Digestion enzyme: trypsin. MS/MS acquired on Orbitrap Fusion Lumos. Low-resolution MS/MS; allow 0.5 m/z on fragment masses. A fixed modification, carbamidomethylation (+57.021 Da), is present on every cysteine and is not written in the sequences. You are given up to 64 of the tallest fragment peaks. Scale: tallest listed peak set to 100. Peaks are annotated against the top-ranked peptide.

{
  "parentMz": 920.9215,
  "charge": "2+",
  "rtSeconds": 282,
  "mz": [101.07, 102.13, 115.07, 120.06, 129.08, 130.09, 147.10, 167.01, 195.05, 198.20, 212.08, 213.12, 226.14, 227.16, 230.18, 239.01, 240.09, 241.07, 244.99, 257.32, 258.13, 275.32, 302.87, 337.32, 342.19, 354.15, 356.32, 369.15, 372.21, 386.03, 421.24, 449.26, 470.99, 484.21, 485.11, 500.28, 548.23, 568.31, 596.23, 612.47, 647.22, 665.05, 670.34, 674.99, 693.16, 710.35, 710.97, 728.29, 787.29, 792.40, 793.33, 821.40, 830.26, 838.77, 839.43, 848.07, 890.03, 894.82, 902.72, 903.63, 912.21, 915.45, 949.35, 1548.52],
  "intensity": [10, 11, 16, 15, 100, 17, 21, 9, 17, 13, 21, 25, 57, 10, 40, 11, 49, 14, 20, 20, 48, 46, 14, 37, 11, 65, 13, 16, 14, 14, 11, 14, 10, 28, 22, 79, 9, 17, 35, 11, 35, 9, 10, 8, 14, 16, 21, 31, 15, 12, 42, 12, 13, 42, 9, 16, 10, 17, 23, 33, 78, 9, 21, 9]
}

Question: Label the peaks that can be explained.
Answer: 129.08 y1-H2O | 500.28 y4 | 912.21 precursor-H2O²⁺ | 240.09 b2-H2O | 258.13 b2 | 275.32 y2 | 230.18 a2 | 647.22 y5 | 728.29 b6-H2O or y11²⁺ | 484.21 b4-H2O | 147.10 y1 | 848.07 b13²⁺ or y13-H2O²⁺ | 369.15 b3-H2O | 120.06 immonium F | 792.40 y12²⁺ | 101.07 a1 | 670.34 y10²⁺ | 915.45 y7-NH3 | 548.23 y8²⁺ | 1548.52 b12-H2O

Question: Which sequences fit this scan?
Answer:
- QEEDEDYREFPQKK: 0.99

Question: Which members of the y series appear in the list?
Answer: y1, y2, y4, y5, y8, y10 and y12.

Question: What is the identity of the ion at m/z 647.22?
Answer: At m/z 647.22 the ion is y5, which denotes the last 5 residues (FPQKK), charge 1+.

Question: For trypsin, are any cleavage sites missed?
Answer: 2 skipped, after R8 and K13.